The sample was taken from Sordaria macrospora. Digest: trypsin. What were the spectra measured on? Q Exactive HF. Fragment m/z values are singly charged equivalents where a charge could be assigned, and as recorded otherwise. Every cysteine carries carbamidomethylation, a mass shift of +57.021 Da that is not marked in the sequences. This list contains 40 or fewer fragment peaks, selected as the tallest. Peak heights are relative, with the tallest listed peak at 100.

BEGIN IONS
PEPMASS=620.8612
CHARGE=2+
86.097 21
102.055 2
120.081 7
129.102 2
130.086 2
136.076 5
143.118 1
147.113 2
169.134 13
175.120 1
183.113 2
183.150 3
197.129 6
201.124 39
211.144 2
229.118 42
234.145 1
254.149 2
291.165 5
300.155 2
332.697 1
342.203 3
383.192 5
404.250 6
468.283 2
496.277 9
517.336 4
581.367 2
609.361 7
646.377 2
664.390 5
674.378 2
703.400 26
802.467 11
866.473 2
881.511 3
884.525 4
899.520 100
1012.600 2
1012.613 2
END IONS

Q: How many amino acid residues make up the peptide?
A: 12 amino acid residues.

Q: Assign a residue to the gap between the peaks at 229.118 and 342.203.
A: Subtraction gives 113.085, which matches the residue mass of leucine or isoleucine (L/I) (113.084).

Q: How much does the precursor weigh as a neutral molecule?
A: 1239.708 Da, obtained as 2 × (m/z − 1.00728).

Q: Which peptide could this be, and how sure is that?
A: DLLPVGELIGSK - 0.99

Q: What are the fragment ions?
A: immonium L/I at 86.097, immonium E at 102.055, y1-H2O at 129.102, y1-NH3 at 130.086, y1 at 147.113, internal PV-CO at 169.134, internal LP-CO at 183.150, internal PV at 197.129, a2 at 201.124, internal LP at 211.144, b2 at 229.118, y2 at 234.145, internal PVG at 254.149, y3 at 291.165, internal GEL at 300.155, b3 at 342.203, internal PVGE at 383.192, y4 at 404.250, internal PVGEL at 496.277, y5 at 517.336, internal PVGELI at 609.361, y6 at 646.377, y7 at 703.400, y8 at 802.467, y9-H2O at 881.511, y9 at 899.520, y10 at 1012.600

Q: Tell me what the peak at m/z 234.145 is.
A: What appears at m/z 234.145 is y2, namely the last 2 residues (SK), charge 1+.

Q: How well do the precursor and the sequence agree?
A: The computed m/z is 620.8610; the error is therefore +0.3 ppm.